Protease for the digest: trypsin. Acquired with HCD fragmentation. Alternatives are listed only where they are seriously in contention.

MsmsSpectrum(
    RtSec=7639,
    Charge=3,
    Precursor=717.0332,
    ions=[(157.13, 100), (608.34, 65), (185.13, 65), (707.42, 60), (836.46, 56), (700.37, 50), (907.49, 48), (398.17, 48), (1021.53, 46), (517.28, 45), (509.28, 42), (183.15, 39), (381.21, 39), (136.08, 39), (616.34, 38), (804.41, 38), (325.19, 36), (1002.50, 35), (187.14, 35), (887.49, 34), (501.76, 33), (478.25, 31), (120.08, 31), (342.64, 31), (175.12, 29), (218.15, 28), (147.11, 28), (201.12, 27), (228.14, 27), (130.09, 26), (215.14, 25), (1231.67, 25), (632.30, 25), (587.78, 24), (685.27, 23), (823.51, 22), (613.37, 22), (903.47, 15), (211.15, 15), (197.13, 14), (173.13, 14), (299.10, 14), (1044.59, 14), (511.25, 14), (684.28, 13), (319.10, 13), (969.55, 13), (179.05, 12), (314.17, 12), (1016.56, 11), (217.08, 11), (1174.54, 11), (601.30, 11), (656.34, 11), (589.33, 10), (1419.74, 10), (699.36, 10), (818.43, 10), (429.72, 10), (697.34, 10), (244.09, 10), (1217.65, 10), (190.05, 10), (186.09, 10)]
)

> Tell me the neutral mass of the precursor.
The neutral mass is 2148.078 Da, from (m/z − 1.00728) × 3.

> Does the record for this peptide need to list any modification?
Negative.

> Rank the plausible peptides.
AIESNSQTSPLNAEVVQYAK
Probability: 99%

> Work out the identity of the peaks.
a2 157.13; y5 608.34; b2 185.13; y6 707.42; y7 836.46; y8 907.49; y9 1021.53; internal PL-CO 183.15; y3 381.21; immonium Y 136.08; y11^2+ 616.34; internal PLN 325.19; y2 218.15; y1 147.11; y2-NH3 201.12; internal LN 228.14; y1-NH3 130.09; y11 1231.67; internal PL 211.15; b3 314.17; internal ES 217.08; y13 1419.74; internal NA 186.09

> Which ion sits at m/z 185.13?
m/z 185.13 is assigned as b2, that is, the first 2 residues (AI), charge 1+.

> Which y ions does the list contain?
y1, y2, y3, y5, y6, y7, y8, y9, y11 and y13.

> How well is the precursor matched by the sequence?
From the calculated m/z, 717.0306, an error of +3.7 ppm follows.